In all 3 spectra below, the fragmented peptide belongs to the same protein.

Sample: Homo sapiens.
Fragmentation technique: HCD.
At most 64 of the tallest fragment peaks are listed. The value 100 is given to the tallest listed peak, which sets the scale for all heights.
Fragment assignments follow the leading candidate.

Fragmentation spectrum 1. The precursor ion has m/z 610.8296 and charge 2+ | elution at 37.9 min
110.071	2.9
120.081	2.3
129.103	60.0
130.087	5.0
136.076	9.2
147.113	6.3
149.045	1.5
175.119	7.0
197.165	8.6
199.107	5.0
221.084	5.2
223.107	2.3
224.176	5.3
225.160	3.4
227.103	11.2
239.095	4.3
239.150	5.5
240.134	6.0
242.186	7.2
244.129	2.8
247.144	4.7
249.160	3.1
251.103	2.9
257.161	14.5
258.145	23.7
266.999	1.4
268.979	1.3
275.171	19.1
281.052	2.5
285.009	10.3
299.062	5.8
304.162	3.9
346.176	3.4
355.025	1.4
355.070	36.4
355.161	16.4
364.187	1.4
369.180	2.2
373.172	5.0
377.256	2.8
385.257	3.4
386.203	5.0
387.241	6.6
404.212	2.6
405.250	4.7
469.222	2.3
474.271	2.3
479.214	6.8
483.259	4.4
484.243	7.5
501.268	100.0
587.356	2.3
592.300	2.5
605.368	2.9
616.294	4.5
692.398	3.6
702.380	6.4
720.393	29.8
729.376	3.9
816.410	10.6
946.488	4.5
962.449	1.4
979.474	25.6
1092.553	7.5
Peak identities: y(4) at 501.268 | y(1)-H2O at 129.103 | b(6) at 720.393 | y(8) at 979.474 | y(2)-NH3 at 258.145 | y(2) at 275.171 | internal PEQ at 355.161 | y(2)-H2O at 257.161 | internal PE at 227.103 | y(7) at 816.410 | immonium Y at 136.076 | y(9) at 1092.553 | y(4)-NH3 at 484.243 | b(2) at 242.186 | internal YSLD at 479.214 | b(3)-H2O at 387.241 | b(6)-H2O at 702.380 | y(1) at 147.113 | b(2)-H2O at 224.176 | y(1)-NH3 at 130.087 | internal PE-CO at 199.107 | y(3)-H2O at 386.203 | b(3) at 405.250 | y(5) at 616.294 | b(8) at 946.488 | y(4)-H2O at 483.259 | y(6) at 729.376 | a(6) at 692.398 | b(2)-NH3 at 225.160 | internal LYS-H2O at 346.176 | internal YS at 251.103 | b(5) at 605.368 | a(3) at 377.256 | y(3) at 404.212 | b(5)-H2O at 587.356 | internal YS-CO at 223.107 | b(4)-H2O at 474.271 | internal LYS at 364.187 | y(8)-NH3 at 962.449
Proposed sequence: KLYSLDPEQK
Match confidence: 0.99
Other contenders: none

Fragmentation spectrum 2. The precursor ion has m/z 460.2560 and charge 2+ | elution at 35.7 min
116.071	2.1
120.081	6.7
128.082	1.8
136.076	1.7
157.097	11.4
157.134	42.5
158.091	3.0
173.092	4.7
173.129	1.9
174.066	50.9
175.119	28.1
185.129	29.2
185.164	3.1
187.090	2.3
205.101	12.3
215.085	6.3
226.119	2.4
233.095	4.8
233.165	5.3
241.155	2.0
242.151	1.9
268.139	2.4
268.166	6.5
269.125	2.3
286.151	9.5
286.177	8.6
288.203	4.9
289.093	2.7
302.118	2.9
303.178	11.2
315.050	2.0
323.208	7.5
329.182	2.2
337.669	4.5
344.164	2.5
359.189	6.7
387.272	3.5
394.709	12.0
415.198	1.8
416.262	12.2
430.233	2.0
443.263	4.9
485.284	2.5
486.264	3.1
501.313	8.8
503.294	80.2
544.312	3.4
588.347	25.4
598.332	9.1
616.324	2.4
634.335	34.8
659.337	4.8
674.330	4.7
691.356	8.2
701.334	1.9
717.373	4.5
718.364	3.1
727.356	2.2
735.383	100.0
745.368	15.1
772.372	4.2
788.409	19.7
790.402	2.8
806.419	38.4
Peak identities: y(6) at 735.383 | y(4) at 503.294 | a(2) at 157.134 | y(7) at 806.419 | y(5) at 634.335 | b(2) at 185.129 | y(1) at 175.119 | y(7)-H2O at 788.409 | internal TM-CO at 205.101 | y(3) at 416.262 | y(7)-H2O^2+ at 394.709 | y(2) at 303.178 | y(2)-NH3 at 286.151 | b(3) at 286.177 | y(6)-H2O^2+ at 359.189 | b(3)-H2O at 268.166 | internal TM-H2O at 215.085 | internal TM at 233.095 | internal AT at 173.092 | y(6)-H2O at 717.373 | y(4)-NH3 at 486.264 | y(1)-NH3 at 158.091 | y(4)-H2O at 485.284 | y(5)-H2O at 616.324 | internal SIQ at 329.182 | internal IQ at 242.151
Proposed sequence: IATMSIQR
Match confidence: 0.99
Other contenders: none

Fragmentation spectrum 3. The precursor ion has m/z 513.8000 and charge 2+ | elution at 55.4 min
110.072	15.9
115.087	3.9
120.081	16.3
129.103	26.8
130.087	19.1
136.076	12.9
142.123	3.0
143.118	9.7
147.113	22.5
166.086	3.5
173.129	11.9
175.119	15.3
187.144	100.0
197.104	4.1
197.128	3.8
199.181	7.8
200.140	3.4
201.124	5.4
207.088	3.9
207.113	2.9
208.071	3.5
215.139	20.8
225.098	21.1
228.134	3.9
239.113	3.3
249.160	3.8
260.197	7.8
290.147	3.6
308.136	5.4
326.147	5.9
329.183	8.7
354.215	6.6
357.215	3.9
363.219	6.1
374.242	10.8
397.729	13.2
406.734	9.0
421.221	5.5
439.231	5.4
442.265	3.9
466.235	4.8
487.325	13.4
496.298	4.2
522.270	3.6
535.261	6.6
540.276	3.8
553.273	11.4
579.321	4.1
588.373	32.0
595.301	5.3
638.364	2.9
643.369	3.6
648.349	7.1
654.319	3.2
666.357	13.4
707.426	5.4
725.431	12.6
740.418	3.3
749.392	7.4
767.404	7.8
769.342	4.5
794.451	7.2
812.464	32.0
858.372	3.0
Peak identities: a(2) at 187.144 | y(5) at 588.373 | y(7) at 812.464 | y(1)-H2O at 129.103 | y(1) at 147.113 | internal SH at 225.098 | b(2) at 215.139 | y(1)-NH3 at 130.087 | immonium H at 110.072 | y(4) at 487.325 | y(7)-H2O^2+ at 397.729 | y(6) at 725.431 | internal LS-CO at 173.129 | y(3) at 374.242 | y(7)^2+ at 406.734 | internal TLN at 329.183 | b(7) at 767.404 | y(2) at 260.197 | b(7)-H2O at 749.392 | y(7)-H2O at 794.451 | y(6)-H2O^2+ at 354.215 | y(6)^2+ at 363.219 | internal SHT at 326.147 | b(4)-H2O at 421.221 | internal LS at 201.124 | y(6)-H2O at 707.426 | internal SHT-H2O at 308.136 | b(4) at 439.231 | internal SH-CO at 197.104 | y(3)-NH3 at 357.215 | internal LN at 228.134 | internal TLNI at 442.265 | internal SH-H2O at 207.088 | b(5) at 540.276 | b(2)-H2O at 197.128 | b(5)-H2O at 522.270 | internal LN-CO at 200.140 | internal HT at 239.113
Proposed sequence: TLSHTLNIK
Match confidence: 0.99
Other contenders: none

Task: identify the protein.
AP-3 complex subunit beta-1 (AP3B1, O00203).

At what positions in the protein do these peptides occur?
KLYSLDPEQK (176-185), IATMSIQR (357-364), TLSHTLNIK (621-629).

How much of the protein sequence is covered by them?
Sequence coverage is 2% (27 of 1094 residues).